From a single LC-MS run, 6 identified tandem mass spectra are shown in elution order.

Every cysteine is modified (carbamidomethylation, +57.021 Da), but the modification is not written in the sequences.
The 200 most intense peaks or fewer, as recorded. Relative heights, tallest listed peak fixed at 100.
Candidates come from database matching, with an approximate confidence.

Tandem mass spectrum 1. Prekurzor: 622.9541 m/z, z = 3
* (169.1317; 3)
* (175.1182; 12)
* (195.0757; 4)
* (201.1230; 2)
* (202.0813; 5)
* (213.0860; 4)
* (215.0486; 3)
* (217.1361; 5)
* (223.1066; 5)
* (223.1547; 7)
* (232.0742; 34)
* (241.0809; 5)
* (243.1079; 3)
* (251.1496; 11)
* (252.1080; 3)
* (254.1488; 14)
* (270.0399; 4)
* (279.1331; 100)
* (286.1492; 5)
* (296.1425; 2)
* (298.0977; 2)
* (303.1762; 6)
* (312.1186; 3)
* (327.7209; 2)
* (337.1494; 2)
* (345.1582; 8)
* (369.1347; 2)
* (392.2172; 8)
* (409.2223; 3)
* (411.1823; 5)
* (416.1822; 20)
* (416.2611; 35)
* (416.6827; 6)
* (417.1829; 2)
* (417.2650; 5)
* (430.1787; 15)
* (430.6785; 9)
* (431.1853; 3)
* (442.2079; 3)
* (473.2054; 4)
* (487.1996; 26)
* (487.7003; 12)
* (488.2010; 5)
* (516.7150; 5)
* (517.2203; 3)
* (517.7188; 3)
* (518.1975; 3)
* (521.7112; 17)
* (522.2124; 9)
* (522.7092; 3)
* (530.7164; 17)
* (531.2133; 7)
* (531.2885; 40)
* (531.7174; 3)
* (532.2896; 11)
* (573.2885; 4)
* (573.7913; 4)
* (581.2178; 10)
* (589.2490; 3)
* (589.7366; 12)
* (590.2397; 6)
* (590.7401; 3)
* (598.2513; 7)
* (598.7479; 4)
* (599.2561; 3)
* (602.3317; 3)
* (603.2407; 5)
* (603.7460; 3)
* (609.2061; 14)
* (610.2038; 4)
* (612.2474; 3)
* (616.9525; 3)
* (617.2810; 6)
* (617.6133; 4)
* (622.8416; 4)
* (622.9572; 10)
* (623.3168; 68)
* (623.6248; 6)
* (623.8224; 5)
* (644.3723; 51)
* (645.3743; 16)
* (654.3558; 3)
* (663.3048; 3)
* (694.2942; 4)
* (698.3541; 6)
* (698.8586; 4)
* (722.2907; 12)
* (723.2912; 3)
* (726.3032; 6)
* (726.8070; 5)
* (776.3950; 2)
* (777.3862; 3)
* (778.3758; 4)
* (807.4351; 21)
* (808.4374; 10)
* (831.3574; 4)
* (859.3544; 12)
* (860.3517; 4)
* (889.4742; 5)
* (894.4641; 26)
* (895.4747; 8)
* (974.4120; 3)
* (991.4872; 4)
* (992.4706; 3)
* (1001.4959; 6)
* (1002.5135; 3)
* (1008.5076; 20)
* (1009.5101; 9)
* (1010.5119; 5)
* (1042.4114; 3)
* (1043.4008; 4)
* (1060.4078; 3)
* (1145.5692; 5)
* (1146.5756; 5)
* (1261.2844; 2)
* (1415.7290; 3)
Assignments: 175.12 (y1), 202.08 (NS internal), 213.09 (a2), 223.15 (HL-28 internal), 232.07 (AC internal), 241.08 (b2), 251.15 (HL internal), 252.11 (HN internal), 286.15 (y2-17), 298.10 (CH internal), 303.18 (y2), 312.12 (b3), 369.13 (ACH internal), 411.18 (CHL internal), 416.26 (y3), 417.27 (y3 M+1), 430.18 (b7^2+), 430.68 (b7^2+ M+1), 487.20 (b8^2+), 487.70 (b8^2+ M+1), 488.20 (b8^2+ M+2), 521.71 (b9-18^2+), 522.21 (b9-18^2+ M+1), 522.71 (b9-18^2+ M+2), 530.72 (b9^2+), 531.21 (b9^2+ M+1), 531.29 (y4), 531.72 (b9^2+ M+2), 532.29 (y4 M+1), 573.29 (y9^2+), 573.79 (y9^2+ M+1), 603.24 (b10-18^2+), 603.75 (b10-18^2+ M+1), 609.21 (b5), 610.20 (b5 M+1), 612.25 (b10^2+), 616.95 (precursor-18^3+), 617.28 (precursor-17^3+), 617.61 (precursor-17^3+ M+1), 622.96 (precursor^3+), 644.37 (y5), 645.37 (y5 M+1), 694.29 (a6), 698.35 (y11^2+), 698.86 (y11^2+ M+1), 722.29 (b6), 723.29 (b6 M+1), 726.30 (b12^2+), 726.81 (b12^2+ M+1), 778.38 (y12^2+), 807.44 (y6), 808.44 (y6 M+1), 831.36 (a7), 859.35 (b7), 860.35 (b7 M+1), 894.46 (y7), 895.47 (y7 M+1), 991.49 (y8-17), 1008.51 (y8), 1009.51 (y8 M+1), 1010.51 (y8 M+2), 1042.41 (b9-18), 1043.40 (b9-17), 1145.57 (y9), 1146.58 (y9 M+1)
Hits:
1. (-17.03)-QEACHLHNSYLDLQR | 99%
Calculated monoisotopic mass: 1865.8479 Da
Protein: Protein sel-1 homolog 3 (SEL1L3, Q68CR1)
Order not fixed by the main ion series: Q1-E2

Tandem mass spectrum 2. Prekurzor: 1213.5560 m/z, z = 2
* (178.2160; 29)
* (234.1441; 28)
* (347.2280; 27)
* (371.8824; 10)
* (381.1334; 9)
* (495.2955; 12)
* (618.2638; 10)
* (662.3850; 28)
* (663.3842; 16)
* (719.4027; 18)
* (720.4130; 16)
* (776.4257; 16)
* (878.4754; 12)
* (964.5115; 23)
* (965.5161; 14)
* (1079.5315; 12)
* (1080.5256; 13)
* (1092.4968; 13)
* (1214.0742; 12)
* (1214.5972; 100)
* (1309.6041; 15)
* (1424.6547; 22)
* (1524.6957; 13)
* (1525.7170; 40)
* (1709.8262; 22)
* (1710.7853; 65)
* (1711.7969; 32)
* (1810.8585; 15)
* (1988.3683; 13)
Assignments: 234.14 (y2), 347.23 (y3), 618.26 (b6), 662.39 (y6), 663.38 (y6 M+1), 719.40 (y7), 776.43 (y8), 964.51 (y10), 965.52 (y10 M+1), 1079.53 (y11), 1080.53 (y11 M+1), 1524.70 (y15), 1709.83 (y17)
Hits:
1. AMQGTEVGQTDQTDSTGGPAFLSK | 90%
Calculated monoisotopic mass: 2425.1067 Da
Protein: Transport and Golgi organization protein 1 homolog (MIA3, Q5JRA6)
Order not fixed by the main ion series: A1-E6, G8-Q9, T10-T13, S15-T16, P19-F21, S23-K24

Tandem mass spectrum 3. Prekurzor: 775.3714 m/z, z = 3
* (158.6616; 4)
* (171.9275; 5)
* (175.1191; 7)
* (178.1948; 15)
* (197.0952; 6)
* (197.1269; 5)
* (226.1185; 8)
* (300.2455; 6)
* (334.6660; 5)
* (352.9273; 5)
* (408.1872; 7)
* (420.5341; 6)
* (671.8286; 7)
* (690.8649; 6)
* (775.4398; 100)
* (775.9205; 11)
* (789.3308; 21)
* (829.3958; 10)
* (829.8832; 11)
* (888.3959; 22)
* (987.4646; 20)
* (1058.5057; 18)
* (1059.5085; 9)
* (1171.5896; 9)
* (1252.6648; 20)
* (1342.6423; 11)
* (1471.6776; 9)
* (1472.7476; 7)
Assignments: 175.12 (y1), 226.12 (GPA internal), 671.83 (y12^2+), 789.33 (y6), 829.40 (y14^2+), 888.40 (y7), 987.46 (y8), 1058.51 (y9), 1059.51 (y9 M+1), 1171.59 (y10), 1342.64 (y12), 1471.68 (y13)
Hits:
1. GAEGPAALWEGNLAVVSEHCTR | 90%
Calculated monoisotopic mass: 2323.1015 Da
Protein: Retinal guanylyl cyclase 1 (GUCY2D, Q02846)
Order not fixed by the main ion series: G1-L8, G11-N12, S17-T21

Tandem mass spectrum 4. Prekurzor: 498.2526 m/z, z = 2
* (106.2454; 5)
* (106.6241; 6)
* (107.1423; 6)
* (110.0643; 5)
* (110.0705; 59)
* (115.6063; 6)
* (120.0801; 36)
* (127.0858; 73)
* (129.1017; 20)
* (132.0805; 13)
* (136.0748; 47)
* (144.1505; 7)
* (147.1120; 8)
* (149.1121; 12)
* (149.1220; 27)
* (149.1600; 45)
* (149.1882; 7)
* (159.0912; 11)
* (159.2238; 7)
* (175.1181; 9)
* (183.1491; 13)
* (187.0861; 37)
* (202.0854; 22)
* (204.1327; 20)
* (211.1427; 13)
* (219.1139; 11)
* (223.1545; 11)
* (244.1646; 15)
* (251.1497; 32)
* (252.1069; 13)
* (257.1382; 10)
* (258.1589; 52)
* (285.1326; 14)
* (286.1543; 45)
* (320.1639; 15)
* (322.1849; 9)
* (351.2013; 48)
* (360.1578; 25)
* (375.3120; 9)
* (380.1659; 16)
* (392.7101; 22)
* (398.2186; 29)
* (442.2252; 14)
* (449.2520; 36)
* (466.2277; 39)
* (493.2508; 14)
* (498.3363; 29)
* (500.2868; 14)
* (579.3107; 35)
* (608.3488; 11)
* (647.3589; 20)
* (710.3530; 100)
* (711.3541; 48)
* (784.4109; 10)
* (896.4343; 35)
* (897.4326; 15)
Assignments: 120.08 (imm. F), 129.10 (y1-18), 147.11 (y1), 159.09 (imm. W), 204.13 (y2), 258.16 (a2), 286.15 (b2), 351.20 (y3), 360.16 (MID internal), 466.23 (y4), 579.31 (y5), 710.35 (y6), 711.35 (y6 M+1), 896.43 (y7), 897.43 (y7 M+1)
Hits:
1. VWMIDFGK | 99%
Calculated monoisotopic mass: 994.4946 Da
Order not fixed by the main ion series: none

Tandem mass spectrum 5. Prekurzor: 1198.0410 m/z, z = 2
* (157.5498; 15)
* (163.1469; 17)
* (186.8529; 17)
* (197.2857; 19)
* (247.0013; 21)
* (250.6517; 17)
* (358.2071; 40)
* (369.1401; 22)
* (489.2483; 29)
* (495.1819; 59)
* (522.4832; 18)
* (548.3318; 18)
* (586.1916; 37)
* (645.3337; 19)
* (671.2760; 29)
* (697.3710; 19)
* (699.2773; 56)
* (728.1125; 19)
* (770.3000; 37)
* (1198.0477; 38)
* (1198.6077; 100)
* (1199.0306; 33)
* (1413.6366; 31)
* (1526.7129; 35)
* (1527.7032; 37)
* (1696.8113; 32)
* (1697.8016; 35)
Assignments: 358.21 (y3), 369.14 (b3), 489.25 (y4), 586.19 (b5), 645.33 (y6), 671.28 (a6), 699.28 (b6), 770.30 (b7), 1198.05 (precursor^2+), 1413.64 (y12), 1526.71 (y13), 1527.70 (y13 M+1), 1696.81 (y15), 1697.80 (y15 M+1)
Hits:
1. (-17.03)-QQECGIAVLEQMENHGVMPNK | 90%
Calculated monoisotopic mass: 2394.0766 Da
Protein: Evolutionarily conserved signaling intermediate in Toll pathway, mitochondrial (ECSIT, Q9BQ95)
Order not fixed by the main ion series: Q1-E3, C4-G5, E10-H15, G16-V17, P19-K21

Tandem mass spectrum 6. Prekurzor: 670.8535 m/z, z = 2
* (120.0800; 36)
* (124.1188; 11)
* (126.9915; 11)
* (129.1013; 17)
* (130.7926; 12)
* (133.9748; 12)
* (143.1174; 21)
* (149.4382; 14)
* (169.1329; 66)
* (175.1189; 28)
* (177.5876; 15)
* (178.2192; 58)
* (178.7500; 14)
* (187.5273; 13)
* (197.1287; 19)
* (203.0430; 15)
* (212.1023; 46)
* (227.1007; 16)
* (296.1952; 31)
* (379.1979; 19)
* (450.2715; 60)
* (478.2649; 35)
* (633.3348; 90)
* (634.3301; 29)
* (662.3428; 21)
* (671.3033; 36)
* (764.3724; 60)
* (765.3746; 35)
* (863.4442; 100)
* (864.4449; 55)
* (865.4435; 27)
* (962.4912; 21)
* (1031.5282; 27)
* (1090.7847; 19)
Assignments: 120.08 (imm. F), 169.13 (PV-28 internal), 175.12 (y1), 197.13 (PV internal), 296.20 (PVV internal), 379.20 (b4), 450.27 (a5), 478.26 (b5), 633.33 (y5), 662.34 (precursor-17^2+), 764.37 (y6), 765.37 (y6 M+1), 863.44 (y7), 864.44 (y7 M+1), 865.44 (y7 M+2)
Hits:
1. (-17.03)-QGLPVVMPVFDR | 90%
Calculated monoisotopic mass: 1339.6958 Da
Order not fixed by the main ion series: Q1-P4, P8-D11

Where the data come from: Sample source (organism): Homo sapiens. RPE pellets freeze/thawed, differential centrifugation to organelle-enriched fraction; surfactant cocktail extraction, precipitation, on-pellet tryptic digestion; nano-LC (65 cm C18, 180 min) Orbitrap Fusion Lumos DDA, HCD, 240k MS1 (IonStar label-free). Protein cleavage by trypsin. Spectrometer: Orbitrap Fusion Lumos.